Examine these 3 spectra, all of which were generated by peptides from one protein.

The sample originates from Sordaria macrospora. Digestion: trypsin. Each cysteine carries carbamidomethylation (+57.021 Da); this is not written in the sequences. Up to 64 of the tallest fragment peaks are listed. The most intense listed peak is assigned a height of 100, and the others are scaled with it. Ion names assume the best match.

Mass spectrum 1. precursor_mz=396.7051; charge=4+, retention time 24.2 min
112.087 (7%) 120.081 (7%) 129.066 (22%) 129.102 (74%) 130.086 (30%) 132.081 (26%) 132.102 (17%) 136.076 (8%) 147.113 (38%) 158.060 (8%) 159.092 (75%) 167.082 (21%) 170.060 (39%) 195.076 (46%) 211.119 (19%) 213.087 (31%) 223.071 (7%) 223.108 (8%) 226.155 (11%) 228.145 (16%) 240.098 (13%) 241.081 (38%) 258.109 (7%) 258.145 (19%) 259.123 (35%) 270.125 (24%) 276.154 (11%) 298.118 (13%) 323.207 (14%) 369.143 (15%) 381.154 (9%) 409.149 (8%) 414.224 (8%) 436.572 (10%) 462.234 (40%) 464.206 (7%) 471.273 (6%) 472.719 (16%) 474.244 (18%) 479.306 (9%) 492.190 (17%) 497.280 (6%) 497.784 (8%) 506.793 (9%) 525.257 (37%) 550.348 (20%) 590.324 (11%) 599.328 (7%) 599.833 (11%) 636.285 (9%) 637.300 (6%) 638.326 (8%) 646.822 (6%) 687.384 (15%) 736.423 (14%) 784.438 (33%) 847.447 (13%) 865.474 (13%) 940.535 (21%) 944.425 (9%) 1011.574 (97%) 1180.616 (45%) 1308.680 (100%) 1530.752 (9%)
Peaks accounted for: 147.113 y1, 276.154 y2, 462.234 y3, 590.324 y4, 687.384 y5, 784.438 y6, 940.535 y7, 1011.574 y8, 599.328 y9^2, 129.102 y1-18, 130.086 y1-17, 258.145 y2-18, 223.108 y3-17^2, 497.280 y8-18^2, 497.784 y8-17^2, 1180.616 y9-17, 1308.680 y10-17, 241.081 b2-18, 369.143 b3-18, 226.155 int. PK, 228.145 int. AR, 240.098 int. EQ-18, 258.109 int. EQ, 323.207 int. PPK, 414.224 int. WAR, 479.306 int. RPPK, 638.326 int. PPKWE, 112.087 imm R-17, 159.092 imm W
Candidate peptides: {"EEQWARPPKWEK": "98%"}

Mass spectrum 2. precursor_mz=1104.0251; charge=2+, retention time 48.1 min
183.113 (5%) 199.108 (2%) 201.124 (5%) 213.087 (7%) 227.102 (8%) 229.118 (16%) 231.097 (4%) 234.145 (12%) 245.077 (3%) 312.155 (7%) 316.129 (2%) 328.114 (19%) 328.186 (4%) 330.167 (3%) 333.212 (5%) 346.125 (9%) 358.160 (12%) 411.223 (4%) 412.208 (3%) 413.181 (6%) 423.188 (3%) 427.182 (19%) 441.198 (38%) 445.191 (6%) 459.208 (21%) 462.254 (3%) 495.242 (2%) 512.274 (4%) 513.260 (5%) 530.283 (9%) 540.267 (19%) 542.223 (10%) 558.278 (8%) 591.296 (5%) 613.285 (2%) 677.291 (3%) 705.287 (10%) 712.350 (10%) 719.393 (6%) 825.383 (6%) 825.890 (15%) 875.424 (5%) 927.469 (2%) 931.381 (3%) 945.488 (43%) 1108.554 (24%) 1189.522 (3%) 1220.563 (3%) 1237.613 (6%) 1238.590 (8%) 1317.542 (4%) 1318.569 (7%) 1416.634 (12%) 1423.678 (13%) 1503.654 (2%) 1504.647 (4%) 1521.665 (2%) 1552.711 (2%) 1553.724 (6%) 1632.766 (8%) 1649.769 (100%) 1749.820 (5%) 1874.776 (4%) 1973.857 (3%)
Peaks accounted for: 234.145 y2, 333.212 y3, 462.254 y4, 591.296 y5, 719.393 y6, 945.488 y8, 1108.554 y9, 1423.678 y11, 712.350 y11^2, 1552.711 y12, 1649.769 y13, 825.383 y13^2, 229.118 b2, 358.160 b3, 459.208 b4, 558.278 b5, 927.469 y8-18, 1220.563 y10-17, 441.198 b4-18, 540.267 b5-18, 201.124 a2, 330.167 a3, 530.283 a5, 199.108 int. PE-28, 213.087 int. ET-18, 227.102 int. PE, 231.097 int. ET, 245.077 int. DE, 316.129 int. EW, 328.114 int. DET-18, 346.125 int. DET, 413.181 int. PEW, 445.191 int. DETV, 542.223 int. PEWE, 613.285 int. PEKEE, 705.287 int. PEWEY
Candidate peptides: {"LDETVPEWEYPEKEEVSK": "99%"}

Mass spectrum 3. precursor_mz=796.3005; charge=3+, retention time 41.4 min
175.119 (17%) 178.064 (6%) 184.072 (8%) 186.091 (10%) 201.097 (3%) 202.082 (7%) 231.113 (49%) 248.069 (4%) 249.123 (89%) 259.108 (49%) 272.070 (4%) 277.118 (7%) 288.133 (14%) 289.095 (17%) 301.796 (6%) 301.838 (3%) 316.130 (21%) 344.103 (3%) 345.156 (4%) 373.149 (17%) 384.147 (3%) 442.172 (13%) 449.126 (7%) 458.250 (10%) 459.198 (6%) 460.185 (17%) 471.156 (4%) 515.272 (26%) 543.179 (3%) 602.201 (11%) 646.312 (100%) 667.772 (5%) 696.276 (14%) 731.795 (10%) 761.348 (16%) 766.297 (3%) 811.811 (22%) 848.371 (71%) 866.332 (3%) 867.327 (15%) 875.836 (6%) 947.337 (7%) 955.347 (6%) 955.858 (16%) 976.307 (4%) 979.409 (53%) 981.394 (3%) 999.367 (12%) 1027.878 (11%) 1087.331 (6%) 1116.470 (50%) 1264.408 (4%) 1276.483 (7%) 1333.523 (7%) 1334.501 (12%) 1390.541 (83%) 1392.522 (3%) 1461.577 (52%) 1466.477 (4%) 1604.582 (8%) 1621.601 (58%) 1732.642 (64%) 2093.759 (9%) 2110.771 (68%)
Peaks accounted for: 175.119 y1, 458.250 y3, 515.272 y4, 646.312 y5, 848.371 y7, 979.409 y8, 1116.470 y9, 1333.523 y11, 1390.541 y12, 1461.577 y13, 1621.601 y14, 955.347 y16^2, 2110.771 y19, 277.118 b2, 1604.582 y14-17, 1732.642 y15-17, 866.332 y15-18^2, 2093.759 y19-17, 259.108 b2-18, 316.130 b3-18, 373.149 b4-18, 460.185 b5-18, 249.123 a2, 184.072 int. GGS-18, 202.082 int. GGS, 248.069 int. SC, 289.095 int. CQ, 449.126 int. CQC
Candidate peptides: {"EFGGSCQCAGGCHMSDMGPWR": "99%"}

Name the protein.
CRAL-TRIO domain-containing protein (SMACR_03703, A0A8S9A4I2).

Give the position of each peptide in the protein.
LDETVPEWEYPEKEEVSK (86-103), EFGGSCQCAGGCHMSDMGPWR (261-281), EEQWARPPKWEK (282-293).

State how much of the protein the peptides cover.
Sequence coverage is 15% (51 of 340 residues).